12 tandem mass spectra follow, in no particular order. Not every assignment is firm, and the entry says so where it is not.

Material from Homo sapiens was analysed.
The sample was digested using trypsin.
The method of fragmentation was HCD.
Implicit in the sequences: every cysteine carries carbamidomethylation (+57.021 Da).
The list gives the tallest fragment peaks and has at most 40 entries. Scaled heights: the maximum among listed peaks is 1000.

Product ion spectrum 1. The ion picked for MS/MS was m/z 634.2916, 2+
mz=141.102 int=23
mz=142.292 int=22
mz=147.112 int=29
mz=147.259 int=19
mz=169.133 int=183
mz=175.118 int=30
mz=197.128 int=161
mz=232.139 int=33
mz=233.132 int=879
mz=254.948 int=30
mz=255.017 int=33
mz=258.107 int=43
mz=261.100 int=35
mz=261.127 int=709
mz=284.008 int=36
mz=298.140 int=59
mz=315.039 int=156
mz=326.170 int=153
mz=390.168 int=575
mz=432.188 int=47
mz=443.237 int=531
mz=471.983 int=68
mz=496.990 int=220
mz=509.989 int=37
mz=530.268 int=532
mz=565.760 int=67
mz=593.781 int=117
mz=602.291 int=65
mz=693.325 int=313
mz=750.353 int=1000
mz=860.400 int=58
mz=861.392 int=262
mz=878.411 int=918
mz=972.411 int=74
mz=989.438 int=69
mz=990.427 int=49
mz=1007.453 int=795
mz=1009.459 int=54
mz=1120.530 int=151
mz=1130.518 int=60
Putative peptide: M[Oxidation]LEQGYSPNGR - 0.99
PTMs: oxidation on M1
Formula: C52H82N16O19S
Intensity explained: 84%
Order taken from the database: P8-N9
What each peak is: {"175.118": "y1", "197.128": "b2-CH4SO", "232.139": "y2", "233.132": "a2", "258.107": "int(EQ)", "261.127": "b2", "326.170": "b3-CH4SO", "390.168": "b3", "443.237": "y4", "530.268": "y5", "602.291": "precursor-CH4SO^2+", "693.325": "y6", "750.353": "y7", "860.400": "y8-H2O", "861.392": "y8-NH3", "878.411": "y8", "989.438": "y9-H2O", "990.427": "y9-NH3", "1007.453": "y9", "1120.530": "y10"}

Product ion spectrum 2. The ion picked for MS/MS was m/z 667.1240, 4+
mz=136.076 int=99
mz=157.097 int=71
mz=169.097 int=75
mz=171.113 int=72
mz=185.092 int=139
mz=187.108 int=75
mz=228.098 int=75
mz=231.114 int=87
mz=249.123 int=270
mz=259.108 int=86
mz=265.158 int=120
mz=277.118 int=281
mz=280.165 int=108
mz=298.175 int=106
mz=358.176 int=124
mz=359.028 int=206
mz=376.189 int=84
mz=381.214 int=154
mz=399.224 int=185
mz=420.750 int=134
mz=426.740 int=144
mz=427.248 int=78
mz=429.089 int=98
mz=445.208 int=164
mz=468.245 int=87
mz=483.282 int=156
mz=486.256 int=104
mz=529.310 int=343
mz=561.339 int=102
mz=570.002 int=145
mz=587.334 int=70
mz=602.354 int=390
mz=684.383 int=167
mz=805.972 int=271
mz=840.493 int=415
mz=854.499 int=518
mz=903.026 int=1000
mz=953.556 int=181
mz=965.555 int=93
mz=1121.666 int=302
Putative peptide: EFVSPSLTPPPAIAHPALPTIPERK - 0.90
PTMs: none
Formula: C124H197N31O34
Intensity explained: 78%
Order taken from the database: E1-F2, S4-L7, P11-H15, P16-L18, P19-I21, P22-K25
What each peak is: {"157.097": "int(SP-CO)", "169.097": "int(PA)", "185.092": "int(SP)", "187.108": "int(VS)", "249.123": "a2", "259.108": "b2-H2O", "265.158": "y4^2+", "277.118": "b2", "280.165": "int(PSL-H2O)", "298.175": "int(PSL)", "358.176": "b3-H2O", "376.189": "b3", "399.224": "int(PSLT)", "420.750": "y7^2+", "445.208": "b4-H2O", "529.310": "y4", "561.339": "y10^2+", "570.002": "y16^3+", "587.334": "int(PPAIAH)", "602.354": "y17^3+", "805.972": "y15^2+", "840.493": "y7", "854.499": "y16^2+", "903.026": "y17^2+", "953.556": "y18^2+", "1121.666": "y10"}

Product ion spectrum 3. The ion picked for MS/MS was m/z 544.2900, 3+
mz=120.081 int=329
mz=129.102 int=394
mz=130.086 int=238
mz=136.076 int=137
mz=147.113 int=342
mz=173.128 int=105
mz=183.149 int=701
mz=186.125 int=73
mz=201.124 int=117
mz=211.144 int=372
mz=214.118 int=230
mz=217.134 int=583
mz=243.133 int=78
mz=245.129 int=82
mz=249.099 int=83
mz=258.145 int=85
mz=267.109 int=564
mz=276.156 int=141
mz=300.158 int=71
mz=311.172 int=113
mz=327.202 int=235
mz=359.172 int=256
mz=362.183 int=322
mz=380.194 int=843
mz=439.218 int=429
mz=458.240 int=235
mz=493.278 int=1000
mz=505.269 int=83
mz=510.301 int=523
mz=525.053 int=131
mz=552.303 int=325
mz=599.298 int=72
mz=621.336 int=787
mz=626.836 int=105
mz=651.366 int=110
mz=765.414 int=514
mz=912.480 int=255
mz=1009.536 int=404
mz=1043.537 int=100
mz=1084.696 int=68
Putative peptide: HELLQPFNVLYEK as its M+1 isotope - 0.90
PTMs: none
Formula: C77H116N18O21
Intensity explained: 80%
Order taken from the database: H1-E2
What each peak is: {"120.081": "Imm-F", "129.102": "y1-H2O", "130.086": "y1-NH3", "136.076": "Imm-Y", "147.113": "y1", "186.125": "int(NV-CO)", "214.118": "int(NV)", "217.134": "int(PF-CO)", "243.133": "int(EL)", "245.129": "int(PF)", "249.099": "b2-H2O", "258.145": "y2-H2O", "267.109": "b2", "276.156": "y2", "311.172": "b5^2+", "327.202": "int(NVL)", "359.172": "int(PFN)", "362.183": "b3-H2O", "380.194": "b3", "439.218": "y3", "458.240": "int(PFNV)", "493.278": "b4", "505.269": "y8^2+", "552.303": "y4", "621.336": "b5", "651.366": "y5", "765.414": "y6", "912.480": "y7", "1009.536": "y8"}

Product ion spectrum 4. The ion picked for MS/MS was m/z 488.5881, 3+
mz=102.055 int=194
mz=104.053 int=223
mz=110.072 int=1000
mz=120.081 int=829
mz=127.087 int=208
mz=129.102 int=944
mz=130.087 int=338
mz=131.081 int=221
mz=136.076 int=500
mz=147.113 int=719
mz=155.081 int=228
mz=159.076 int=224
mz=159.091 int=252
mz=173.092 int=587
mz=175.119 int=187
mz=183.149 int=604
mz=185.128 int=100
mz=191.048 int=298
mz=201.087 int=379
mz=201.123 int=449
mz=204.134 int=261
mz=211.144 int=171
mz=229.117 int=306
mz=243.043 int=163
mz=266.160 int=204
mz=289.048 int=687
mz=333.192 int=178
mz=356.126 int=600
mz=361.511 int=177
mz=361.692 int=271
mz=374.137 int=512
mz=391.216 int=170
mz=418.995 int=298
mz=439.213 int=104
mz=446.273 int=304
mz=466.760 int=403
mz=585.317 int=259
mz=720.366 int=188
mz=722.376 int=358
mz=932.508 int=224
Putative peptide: [Carbamyl]-M[Oxidation]DLLPLHMGLHK - 0.90
PTMs: carbamylation on the N-terminus and oxidation on M1
Formula: C64H106N18O17S2
Intensity explained: 37%
Order taken from the database: D2-L4, P5-L6, M8-H11
What each peak is: {"104.053": "Imm-M", "110.072": "Imm-H", "129.102": "y1-H2O", "130.087": "y1-NH3", "147.113": "y1", "191.048": "b1", "266.160": "y2-H2O", "361.692": "y6^2+", "439.213": "int(LHMG)", "466.760": "y8^2+", "585.317": "y5", "722.376": "y6", "932.508": "y8"}

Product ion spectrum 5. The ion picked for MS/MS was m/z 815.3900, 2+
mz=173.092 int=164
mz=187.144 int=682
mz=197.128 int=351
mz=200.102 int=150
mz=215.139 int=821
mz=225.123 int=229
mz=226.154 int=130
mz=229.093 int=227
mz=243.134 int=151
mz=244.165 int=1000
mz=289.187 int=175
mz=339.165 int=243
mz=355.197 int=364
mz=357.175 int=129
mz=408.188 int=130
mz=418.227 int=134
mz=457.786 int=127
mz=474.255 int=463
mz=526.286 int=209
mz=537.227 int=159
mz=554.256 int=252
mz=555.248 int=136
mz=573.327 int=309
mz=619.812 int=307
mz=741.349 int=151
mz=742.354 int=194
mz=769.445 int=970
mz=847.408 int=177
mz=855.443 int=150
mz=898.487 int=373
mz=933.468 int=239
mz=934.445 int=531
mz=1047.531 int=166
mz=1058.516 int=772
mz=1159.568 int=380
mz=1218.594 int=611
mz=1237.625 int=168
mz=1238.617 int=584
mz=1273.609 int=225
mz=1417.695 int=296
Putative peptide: ELNNTCEPVVTQ[Deamidated]PK - 0.99
PTMs: deamidation on Q12
Formula: C68H112N18O26S
Intensity explained: 60%
Order taken from the database: E1-L2, P8-V9, T11-Q12, P13-K14
What each peak is: {"197.128": "int(PV)", "215.139": "a2", "225.123": "b2-H2O", "226.154": "y2-H2O", "229.093": "int(NN)", "243.134": "b2", "244.165": "y2", "339.165": "b3-H2O", "355.197": "y3-H2O", "357.175": "b3", "474.255": "y4", "526.286": "int(PVVTQ[Deamidated])", "554.256": "b5-H2O", "573.327": "y5", "742.354": "y13-NH3^2+", "769.445": "y7", "898.487": "y8", "1058.516": "y9", "1159.568": "y10", "1273.609": "y11"}

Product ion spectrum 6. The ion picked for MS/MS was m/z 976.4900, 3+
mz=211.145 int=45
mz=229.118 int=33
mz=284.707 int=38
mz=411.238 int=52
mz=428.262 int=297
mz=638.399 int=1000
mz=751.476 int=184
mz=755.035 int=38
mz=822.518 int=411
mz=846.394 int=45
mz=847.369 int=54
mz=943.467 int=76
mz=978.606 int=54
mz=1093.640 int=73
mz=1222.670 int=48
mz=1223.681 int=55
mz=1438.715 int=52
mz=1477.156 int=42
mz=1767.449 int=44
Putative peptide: MTEFGNLALIDQDAGQEDGVAIPLPGVR as its M+1 isotope - 0.60; MTEFGN[Deamidated]LALIDQDAGQEDGVAIPLPGVR - 0.10; MTEFGNLALIDQDAGQ[Deamidated]EDGVAIPLPGVR - 0.10; MTEFGNLALIDQ[Deamidated]DAGQEDGVAIPLPGVR - 0.10
What each peak is (first sequence): {"211.145": "int(IP)", "229.118": "int(ID)", "411.238": "y4-NH3", "428.262": "y4", "638.399": "y6", "751.476": "y7", "822.518": "y8", "846.394": "b8-H2O", "847.369": "b8-NH3", "978.606": "y10", "1093.640": "y11", "1222.670": "y12", "1223.681": "y12 isotope"}

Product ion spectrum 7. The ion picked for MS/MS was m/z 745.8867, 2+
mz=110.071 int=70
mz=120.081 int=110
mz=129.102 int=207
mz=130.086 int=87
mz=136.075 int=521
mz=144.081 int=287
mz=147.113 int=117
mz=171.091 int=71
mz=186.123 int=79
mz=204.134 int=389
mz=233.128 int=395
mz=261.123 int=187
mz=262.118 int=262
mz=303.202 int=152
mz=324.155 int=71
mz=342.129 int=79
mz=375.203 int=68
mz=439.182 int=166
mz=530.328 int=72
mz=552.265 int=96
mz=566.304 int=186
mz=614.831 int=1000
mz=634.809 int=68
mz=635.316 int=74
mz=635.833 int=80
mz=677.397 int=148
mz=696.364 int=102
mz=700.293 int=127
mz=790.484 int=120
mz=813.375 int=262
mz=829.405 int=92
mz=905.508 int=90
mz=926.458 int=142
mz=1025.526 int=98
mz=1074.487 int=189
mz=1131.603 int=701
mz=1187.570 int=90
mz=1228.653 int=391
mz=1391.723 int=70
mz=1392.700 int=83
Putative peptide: [Acetyl]-GYPPEDIFNLVGK - 0.90
PTMs: acetylation on the N-terminus
Formula: C70H103N15O21
Intensity explained: 77%
Order taken from the database: P4-E5, N9-L10
What each peak is: {"120.081": "Imm-F", "129.102": "y1-H2O", "130.086": "y1-NH3", "136.075": "Imm-Y", "147.113": "y1", "186.123": "y2-H2O", "204.134": "y2", "233.128": "int(YP-CO)", "261.123": "int(YP)", "262.118": "int(FN)", "303.202": "y3", "324.155": "int(PPE)", "342.129": "int(PED)", "375.203": "int(IFN)", "439.182": "int(PPED)", "530.328": "y5", "552.265": "int(PPEDI)", "566.304": "y10^2+", "614.831": "y11^2+", "677.397": "y6", "696.364": "y12^2+", "790.484": "y7", "905.508": "y8", "1131.603": "y10", "1228.653": "y11", "1391.723": "y12"}

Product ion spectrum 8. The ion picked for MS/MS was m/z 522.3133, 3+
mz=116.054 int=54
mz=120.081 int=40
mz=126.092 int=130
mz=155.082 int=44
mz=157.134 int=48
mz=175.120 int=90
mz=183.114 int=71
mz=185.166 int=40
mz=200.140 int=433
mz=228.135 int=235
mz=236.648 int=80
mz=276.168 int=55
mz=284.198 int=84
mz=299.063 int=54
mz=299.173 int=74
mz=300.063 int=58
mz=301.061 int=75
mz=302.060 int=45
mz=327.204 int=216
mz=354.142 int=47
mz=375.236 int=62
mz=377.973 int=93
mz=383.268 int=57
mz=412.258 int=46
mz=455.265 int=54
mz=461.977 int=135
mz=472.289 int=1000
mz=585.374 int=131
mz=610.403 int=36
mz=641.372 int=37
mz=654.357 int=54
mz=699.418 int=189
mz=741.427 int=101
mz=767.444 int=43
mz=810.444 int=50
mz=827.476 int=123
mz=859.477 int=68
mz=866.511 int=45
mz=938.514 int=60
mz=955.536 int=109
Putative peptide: NLVLK[Acetyl]QQNLPVTR - 0.75; [Acetyl]-NLVLKQQNLPVTR - 0.25
What each peak is (first sequence): {"126.092": "Imm-K(ac)-NH3", "175.120": "y1", "200.140": "a2", "228.135": "b2", "236.648": "y4^2+", "276.168": "y2", "284.198": "int(LK[Acetyl])", "299.173": "int(K[Acetyl]Q)", "327.204": "b3", "375.236": "y3", "383.268": "int(VLK[Acetyl])", "412.258": "int(LK[Acetyl]Q)", "455.265": "y4-NH3", "472.289": "y4", "585.374": "y5", "699.418": "y6", "810.444": "y7-NH3", "827.476": "y7", "866.511": "b7", "938.514": "y8-NH3", "955.536": "y8"}

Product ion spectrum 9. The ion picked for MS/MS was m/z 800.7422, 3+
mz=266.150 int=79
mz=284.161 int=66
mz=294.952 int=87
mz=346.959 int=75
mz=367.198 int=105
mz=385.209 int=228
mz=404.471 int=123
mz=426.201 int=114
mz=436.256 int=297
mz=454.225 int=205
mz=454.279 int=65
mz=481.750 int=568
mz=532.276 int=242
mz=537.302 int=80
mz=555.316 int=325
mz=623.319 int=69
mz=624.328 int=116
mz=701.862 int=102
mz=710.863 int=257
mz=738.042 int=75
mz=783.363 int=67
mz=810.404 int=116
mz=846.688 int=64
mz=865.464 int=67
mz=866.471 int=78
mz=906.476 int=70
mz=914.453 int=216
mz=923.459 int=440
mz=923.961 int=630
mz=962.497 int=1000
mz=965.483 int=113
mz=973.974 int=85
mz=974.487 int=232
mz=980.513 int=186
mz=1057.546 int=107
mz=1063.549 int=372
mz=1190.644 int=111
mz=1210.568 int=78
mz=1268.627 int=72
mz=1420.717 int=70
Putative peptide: GLPSVTPAAADPLM[Oxidation]TPELADVYR - 0.90
PTMs: oxidation on M14
Formula: C106H170N26O35S
Intensity explained: 77%
Order taken from the database: G1-V5, P7-D11, P12-L13, P16-L18, A19-R23
What each peak is: {"266.150": "int(PSV-H2O)", "284.161": "int(PSV)", "385.209": "int(PSVT)", "426.201": "int(PAAAD)", "436.256": "b5-H2O", "481.750": "y8^2+", "532.276": "y9^2+", "537.302": "b6-H2O", "555.316": "b6", "623.319": "y5", "701.862": "y12-H2O^2+", "710.863": "y12^2+", "914.453": "y17-H2O^2+", "923.459": "y17^2+", "923.961": "y17^2+ isotope", "962.497": "y8", "965.483": "y18-NH3^2+", "973.974": "y18^2+", "980.513": "b11", "1063.549": "y9", "1190.644": "b13", "1210.568": "y10", "1420.717": "y12"}

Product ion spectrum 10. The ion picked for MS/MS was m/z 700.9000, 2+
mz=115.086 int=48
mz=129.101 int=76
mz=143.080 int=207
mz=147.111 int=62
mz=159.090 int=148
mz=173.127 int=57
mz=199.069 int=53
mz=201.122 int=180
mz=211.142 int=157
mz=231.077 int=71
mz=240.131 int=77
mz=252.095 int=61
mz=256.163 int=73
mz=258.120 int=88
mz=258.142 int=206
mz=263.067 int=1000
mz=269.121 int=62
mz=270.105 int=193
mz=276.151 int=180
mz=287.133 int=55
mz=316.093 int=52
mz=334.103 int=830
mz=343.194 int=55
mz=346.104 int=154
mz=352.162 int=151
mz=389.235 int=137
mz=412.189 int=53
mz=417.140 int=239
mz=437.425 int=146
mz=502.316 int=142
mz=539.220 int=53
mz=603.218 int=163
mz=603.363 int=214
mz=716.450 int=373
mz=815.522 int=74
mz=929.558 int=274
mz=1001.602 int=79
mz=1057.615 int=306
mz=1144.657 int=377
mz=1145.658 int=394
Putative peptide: AALSGANVLTLIEK as its M+1 isotope - 0.90
PTMs: none
Formula: C62H110N16O20
Intensity explained: 44%
Order taken from the database: G5-A6
What each peak is: {"115.086": "a2", "129.101": "y1-H2O", "143.080": "b2", "147.111": "y1", "256.163": "b3", "258.142": "y2-H2O", "276.151": "y2", "343.194": "b4", "389.235": "y3", "502.316": "y4", "603.363": "y5", "716.450": "y6", "815.522": "y7", "929.558": "y8", "1057.615": "y10", "1144.657": "y11", "1145.658": "y11 isotope"}

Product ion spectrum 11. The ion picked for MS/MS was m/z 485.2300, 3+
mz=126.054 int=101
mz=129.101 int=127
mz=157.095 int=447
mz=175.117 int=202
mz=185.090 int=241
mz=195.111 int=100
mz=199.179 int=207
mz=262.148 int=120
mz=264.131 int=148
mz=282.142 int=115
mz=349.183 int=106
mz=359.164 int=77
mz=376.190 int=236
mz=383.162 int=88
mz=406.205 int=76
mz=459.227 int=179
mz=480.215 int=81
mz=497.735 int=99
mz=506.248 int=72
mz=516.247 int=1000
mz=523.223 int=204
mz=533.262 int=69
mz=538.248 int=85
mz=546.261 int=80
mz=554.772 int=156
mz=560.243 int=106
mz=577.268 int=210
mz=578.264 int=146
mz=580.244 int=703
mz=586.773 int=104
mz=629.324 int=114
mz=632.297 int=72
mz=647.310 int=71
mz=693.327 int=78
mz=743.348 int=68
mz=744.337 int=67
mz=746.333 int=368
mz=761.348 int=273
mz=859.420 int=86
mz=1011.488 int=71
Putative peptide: SPPPPGGGNLGM[Oxidation]NSR - 0.99
PTMs: oxidation on M12
Formula: C59H96N20O21S
Intensity explained: 73%
Order taken from the database: S1-P2, P5-G6
What each peak is: {"157.095": "a2", "175.117": "y1", "185.090": "b2", "195.111": "int(PP)", "262.148": "y2", "264.131": "b3-H2O", "282.142": "b3", "349.183": "int(PPPG)", "359.164": "y3-NH3", "376.190": "y3", "383.162": "int(PGGGN)", "406.205": "int(PPPGG)", "459.227": "y4-CH4SO", "480.215": "int(PPGGGN)", "506.248": "y11-CH4SO^2+", "516.247": "y5-CH4SO", "523.223": "y4", "533.262": "b6", "538.248": "y11^2+", "554.772": "y12-CH4SO^2+", "580.244": "y5", "586.773": "y12^2+", "647.310": "b8", "693.327": "y6", "761.348": "b9", "1011.488": "y11-CH4SO"}

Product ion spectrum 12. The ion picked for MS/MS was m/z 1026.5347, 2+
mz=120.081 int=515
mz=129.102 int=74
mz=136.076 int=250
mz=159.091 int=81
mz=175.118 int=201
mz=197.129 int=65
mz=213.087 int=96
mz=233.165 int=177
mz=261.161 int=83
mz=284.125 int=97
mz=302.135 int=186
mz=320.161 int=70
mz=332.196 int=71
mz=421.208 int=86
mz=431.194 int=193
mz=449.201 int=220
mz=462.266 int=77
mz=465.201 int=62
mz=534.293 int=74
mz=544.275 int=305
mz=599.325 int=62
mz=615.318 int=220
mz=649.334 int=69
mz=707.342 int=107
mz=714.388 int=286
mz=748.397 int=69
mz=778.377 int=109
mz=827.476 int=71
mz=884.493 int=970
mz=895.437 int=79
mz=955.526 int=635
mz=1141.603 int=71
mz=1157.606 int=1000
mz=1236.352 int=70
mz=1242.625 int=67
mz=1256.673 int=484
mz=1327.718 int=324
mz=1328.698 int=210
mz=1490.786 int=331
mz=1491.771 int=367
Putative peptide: ETAFIYAVMAAGLVH[Oxidation]SVTR - 0.99
PTMs: oxidation on H15
Formula: C92H146N24O27S
Intensity explained: 83%
Order taken from the database: E1-A3, M9-A10, S16-T18
What each peak is: {"120.081": "Imm-F", "136.076": "Imm-Y", "175.118": "y1", "213.087": "b2-H2O", "233.165": "int(FI-CO)", "261.161": "int(FI)", "284.125": "b3-H2O", "302.135": "b3", "320.161": "int(TAF)", "332.196": "int(AFI)", "421.208": "a4", "431.194": "b4-H2O", "449.201": "b4", "462.266": "y4", "544.275": "b5-H2O", "615.318": "y5", "707.342": "b6-H2O", "714.388": "y6", "778.377": "b7-H2O", "827.476": "y7", "884.493": "y8", "955.526": "y9", "1157.606": "y11", "1256.673": "y12", "1327.718": "y13", "1490.786": "y14"}